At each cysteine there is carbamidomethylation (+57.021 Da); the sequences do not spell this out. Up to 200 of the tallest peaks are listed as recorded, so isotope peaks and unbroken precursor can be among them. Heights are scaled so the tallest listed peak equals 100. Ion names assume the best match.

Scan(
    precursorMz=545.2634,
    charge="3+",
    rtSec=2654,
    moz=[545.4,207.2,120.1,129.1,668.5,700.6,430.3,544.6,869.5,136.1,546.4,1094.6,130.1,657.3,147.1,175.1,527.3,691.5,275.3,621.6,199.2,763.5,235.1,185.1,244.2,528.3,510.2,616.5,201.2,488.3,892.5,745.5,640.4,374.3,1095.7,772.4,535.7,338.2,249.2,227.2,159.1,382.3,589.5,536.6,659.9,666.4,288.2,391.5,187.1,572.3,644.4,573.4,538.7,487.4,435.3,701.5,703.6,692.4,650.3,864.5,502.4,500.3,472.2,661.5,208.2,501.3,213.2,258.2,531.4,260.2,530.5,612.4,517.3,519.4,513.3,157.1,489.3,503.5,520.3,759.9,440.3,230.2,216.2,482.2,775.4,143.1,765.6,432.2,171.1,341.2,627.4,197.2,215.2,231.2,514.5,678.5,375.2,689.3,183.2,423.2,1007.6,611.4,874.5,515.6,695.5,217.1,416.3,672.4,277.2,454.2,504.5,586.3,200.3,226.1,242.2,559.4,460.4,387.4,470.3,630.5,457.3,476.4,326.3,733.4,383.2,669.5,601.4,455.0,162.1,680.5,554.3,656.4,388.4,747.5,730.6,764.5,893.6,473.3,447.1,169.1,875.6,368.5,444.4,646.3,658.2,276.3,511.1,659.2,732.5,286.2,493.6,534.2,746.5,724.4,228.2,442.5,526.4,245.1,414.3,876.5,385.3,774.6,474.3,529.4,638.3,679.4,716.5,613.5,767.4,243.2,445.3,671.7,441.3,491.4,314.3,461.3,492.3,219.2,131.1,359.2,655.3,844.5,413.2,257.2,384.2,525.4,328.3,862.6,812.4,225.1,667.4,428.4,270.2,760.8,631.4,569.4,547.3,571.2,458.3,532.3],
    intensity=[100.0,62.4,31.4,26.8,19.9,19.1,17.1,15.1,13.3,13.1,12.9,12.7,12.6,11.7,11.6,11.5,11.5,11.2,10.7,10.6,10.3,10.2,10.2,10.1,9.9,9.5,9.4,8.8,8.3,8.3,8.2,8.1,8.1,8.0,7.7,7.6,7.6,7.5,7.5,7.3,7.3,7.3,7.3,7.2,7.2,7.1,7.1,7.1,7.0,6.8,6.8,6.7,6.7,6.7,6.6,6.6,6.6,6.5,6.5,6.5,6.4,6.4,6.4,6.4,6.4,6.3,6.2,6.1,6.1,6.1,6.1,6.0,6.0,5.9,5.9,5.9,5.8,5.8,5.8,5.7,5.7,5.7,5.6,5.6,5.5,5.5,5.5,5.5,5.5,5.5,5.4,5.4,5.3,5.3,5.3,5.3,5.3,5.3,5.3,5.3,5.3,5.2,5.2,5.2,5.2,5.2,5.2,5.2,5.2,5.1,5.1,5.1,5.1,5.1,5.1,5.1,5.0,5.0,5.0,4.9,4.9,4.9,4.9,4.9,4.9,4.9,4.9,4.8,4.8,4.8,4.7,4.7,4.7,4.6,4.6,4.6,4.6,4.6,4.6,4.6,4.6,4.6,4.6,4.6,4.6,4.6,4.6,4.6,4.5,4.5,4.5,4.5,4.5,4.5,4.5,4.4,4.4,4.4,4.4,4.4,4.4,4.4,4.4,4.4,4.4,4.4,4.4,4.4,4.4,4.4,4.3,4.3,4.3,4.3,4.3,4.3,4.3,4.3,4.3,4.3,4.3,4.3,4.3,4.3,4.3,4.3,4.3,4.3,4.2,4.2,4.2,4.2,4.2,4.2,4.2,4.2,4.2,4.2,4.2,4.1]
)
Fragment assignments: y1+ 147.1; y2+ 275.3; y3+ 374.3; y4+ 487.4; y5+ 616.5; y6+ 745.5; y7+ 892.5; y8+ 1007.6; y9+ 1094.6; y10++ 621.6; y12++ 700.6; b2+ 235.1; y1-H2O+ 129.1; a2+ 207.2; imm(F) 120.1; y6+ M+1 746.5; y7+ M+1 893.6; y9+ M+1 1095.7
Proposed peptide: SFGTM[+15.9949]SDFEELVKK (99%)
Mods: oxidation on M5; Molecular formula: C72H112N16O25S; Bonds covered: 11 of 13; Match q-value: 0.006; Source protein: Glycosyl hydrolase family 13 catalytic domain-containing protein (A0A913XXK1); Stretches of unproven order: S1-F2, G3-T4

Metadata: Sample origin: Exaiptasia diaphana. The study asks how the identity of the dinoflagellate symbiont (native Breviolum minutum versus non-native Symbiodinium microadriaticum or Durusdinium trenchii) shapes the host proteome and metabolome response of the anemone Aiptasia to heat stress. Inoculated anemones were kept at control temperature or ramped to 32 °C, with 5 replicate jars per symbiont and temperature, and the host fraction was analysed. Conditions of this sample: material: host tissue fraction (symbionts removed). Digestion protease: trypsin. Spectra were acquired by HCD fragmentation; the instrument was Orbitrap Fusion Lumos. Fragment tolerance: 0.5 m/z.